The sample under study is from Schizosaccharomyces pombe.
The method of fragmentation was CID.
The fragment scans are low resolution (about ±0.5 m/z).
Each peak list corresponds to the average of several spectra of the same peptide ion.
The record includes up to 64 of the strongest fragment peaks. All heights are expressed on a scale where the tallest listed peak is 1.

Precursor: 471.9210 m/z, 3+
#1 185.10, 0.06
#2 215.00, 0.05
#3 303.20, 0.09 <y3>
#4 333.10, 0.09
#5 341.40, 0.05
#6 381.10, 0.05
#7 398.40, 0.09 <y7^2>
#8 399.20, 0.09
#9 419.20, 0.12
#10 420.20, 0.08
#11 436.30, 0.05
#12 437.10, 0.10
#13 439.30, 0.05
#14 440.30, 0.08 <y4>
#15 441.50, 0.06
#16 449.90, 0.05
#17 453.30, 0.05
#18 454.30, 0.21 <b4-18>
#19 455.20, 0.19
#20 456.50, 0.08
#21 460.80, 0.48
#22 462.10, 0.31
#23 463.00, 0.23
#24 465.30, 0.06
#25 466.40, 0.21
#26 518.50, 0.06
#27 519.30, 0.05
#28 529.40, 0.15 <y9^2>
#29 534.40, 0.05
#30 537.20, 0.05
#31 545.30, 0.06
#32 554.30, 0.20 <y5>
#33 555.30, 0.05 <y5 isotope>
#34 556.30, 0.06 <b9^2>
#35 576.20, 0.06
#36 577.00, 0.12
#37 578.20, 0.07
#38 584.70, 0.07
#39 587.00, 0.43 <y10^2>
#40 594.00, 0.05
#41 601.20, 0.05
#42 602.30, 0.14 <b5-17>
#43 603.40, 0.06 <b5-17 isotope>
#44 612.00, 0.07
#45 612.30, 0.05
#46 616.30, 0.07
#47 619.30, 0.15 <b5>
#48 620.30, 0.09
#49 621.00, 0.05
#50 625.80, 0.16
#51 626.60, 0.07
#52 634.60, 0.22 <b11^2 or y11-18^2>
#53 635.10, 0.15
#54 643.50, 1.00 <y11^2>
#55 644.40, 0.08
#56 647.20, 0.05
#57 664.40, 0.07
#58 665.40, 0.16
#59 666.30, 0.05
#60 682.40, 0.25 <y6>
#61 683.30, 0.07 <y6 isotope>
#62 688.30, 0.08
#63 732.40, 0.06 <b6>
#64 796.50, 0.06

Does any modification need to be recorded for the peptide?
No, none.

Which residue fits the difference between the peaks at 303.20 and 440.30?
Observed difference: 137.10. Matching residue: histidine (H). Residue mass: 137.06.

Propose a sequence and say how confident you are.
KLDDFLQNHGVK
P(correct): 99%
Next best: none found

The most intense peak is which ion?
Peak at m/z 643.50, assigned y11^2: the last 11 residues (LDDFLQNHGVK), charge 2+.

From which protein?
Nuclear bridge Ish domain protein les1 (les1, O94559), residues 74 to 85.

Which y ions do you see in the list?
y3, y4, y5, y6, y7, y9, y10 and y11.